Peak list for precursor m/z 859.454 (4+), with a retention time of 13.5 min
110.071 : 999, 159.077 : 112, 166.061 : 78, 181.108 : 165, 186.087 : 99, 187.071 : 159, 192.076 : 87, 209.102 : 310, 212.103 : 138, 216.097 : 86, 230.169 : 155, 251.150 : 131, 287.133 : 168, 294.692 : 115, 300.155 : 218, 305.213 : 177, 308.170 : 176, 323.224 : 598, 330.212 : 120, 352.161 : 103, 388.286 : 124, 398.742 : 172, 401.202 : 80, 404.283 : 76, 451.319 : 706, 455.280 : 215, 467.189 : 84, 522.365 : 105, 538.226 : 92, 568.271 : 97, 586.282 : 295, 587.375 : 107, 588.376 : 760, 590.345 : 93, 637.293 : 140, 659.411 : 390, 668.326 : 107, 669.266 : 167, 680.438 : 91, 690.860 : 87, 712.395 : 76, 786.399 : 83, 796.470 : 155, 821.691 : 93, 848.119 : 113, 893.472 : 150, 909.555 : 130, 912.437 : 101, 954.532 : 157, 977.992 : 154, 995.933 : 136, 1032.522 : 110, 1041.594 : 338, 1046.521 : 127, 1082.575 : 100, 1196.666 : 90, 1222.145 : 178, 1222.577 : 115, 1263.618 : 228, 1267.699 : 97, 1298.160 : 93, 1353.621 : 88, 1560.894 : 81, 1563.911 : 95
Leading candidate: [TMTpro]-DALTNAVAHVDDMPNALSALSDLHAHK[TMTpro]
Estimated confidence: 60%
Next best: nothing close
Observed mass: 3433.787 Da
Identified fragments:
110.071	imm. H
287.133	int(TNA)
294.692	y2 2+
305.213	tag ion
308.170	int(VAH)
330.212	y3 2+
352.161	int(HVD)
398.742	y4 2+
451.319	y1
455.280	y5 2+
467.189	int(HVDD)
588.376	y2
659.411	y3
796.470	y4
909.555	y5
1263.618	b22 2+

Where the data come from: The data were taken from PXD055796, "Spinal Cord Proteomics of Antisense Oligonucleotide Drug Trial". Material from Homo sapiens was analysed. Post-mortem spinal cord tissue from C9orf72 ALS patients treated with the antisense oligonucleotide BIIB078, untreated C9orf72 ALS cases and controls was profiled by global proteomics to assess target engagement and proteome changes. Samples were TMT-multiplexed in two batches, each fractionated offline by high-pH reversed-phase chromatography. Sample conditions: run type: fraction series; material: spinal cord tissue; extract: high-pH reversed-phase peptide fraction; fraction: 23. Protease used: trypsin. MS instrument: Orbitrap Astral | fragmentation: HCD.